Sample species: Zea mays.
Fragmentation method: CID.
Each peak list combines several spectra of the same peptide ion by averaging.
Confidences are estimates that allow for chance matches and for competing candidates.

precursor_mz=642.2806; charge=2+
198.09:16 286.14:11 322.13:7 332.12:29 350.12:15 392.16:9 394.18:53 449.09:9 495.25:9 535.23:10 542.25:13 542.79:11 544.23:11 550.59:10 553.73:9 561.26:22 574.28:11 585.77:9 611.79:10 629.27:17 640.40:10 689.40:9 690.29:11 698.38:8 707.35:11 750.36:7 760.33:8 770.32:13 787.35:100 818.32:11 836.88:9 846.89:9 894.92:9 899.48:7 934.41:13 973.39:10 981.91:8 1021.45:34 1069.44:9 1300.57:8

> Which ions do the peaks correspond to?
561.26 y4+ | 690.29 y5+ +E | 787.35 y6+ +P | 394.18 y6++ | 934.41 y7+ +F | 1021.45 y8+ +S | 350.12 b3+ +DFS | 544.23 y4-NH3+ | 770.32 y6-NH3+ | 332.12 b3-H2O+ | 322.13 a3+

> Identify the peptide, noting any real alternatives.
1. DFSFPEQEER, probability 99%

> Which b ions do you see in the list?
b3.

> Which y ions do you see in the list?
y4, y5, y6, y7 and y8.

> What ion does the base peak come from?
m/z 787.35 is due to y6+, that is, the last 6 residues (PEQEER), charge 1+.

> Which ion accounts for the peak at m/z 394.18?
The peak at m/z 394.18 is the ion y6++, which here means the last 6 residues (PEQEER), charge 2+.